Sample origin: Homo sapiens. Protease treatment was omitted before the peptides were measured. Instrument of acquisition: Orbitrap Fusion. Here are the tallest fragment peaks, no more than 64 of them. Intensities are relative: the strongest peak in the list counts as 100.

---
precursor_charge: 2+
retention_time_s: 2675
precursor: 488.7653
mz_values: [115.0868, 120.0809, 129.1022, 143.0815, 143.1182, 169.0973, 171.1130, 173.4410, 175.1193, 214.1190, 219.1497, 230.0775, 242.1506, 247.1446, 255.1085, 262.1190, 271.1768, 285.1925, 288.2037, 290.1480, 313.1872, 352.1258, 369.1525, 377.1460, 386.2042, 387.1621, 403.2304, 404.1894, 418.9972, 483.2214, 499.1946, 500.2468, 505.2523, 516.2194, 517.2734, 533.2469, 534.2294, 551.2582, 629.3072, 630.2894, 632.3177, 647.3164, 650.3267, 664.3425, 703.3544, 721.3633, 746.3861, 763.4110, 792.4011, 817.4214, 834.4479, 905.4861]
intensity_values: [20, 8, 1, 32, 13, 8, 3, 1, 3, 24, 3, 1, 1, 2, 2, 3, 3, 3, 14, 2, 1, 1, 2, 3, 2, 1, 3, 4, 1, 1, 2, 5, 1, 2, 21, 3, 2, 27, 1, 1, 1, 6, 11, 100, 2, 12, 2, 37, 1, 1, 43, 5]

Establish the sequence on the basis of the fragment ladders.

Given a precursor m/z of 488.7653 and a charge of 2+, the neutral mass equals 975.516 Da.

Start at 19.018 (water plus a proton) and follow the y series from the C-terminus:
y2 288.2037: +269.1859 = a gap (could be L/I + R, in either order)
y3 403.2304: +115.0267 = D
y4 517.2734: +114.0430 = N
y5 664.3425: +147.0691 = F
y6 763.4110: +99.0685 = V
y7 834.4479: +71.0369 = A
y8 905.4861: +71.0382 = A
Intact peptide (MH+) less the final y ion: 71.04 = A

b ions in order from the N-terminus, measured from a proton (1.007):
b2 143.0815: +142.0742 = a gap consistent with A + A
b3 214.1190: +71.0375 = A
b4 313.1872: +99.0682 = V

Result: AAAVFND[gap 269.1859], incomplete where a mass is shown.

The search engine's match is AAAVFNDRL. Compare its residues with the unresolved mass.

- RL: calculated 269.185, observed 269.1859
The whole peptide comes to 975.514 Da, against 975.516 measured.

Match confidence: very high
Labelled peaks: a2 at 115.0868; imm. F at 120.0809; b2 at 143.0815; internal-AV-CO at 143.1182; internal-AV at 171.1130; b3 at 214.1190; internal-VF-CO at 219.1497; internal-ND at 230.0775; internal-AAV at 242.1506; internal-VF at 247.1446; internal-FN at 262.1190; y2-NH3 at 271.1768; a4 at 285.1925; y2 at 288.2037; b4 at 313.1872; internal-FND at 377.1460; y3-NH3 at 386.2042; y3 at 403.2304; y4-NH3 at 500.2468; y4 at 517.2734; internal-FNDR at 533.2469; y5-NH3 at 647.3164; y5 at 664.3425; y6-NH3 at 746.3861; y6 at 763.4110; y7-NH3 at 817.4214; y7 at 834.4479; y8 at 905.4861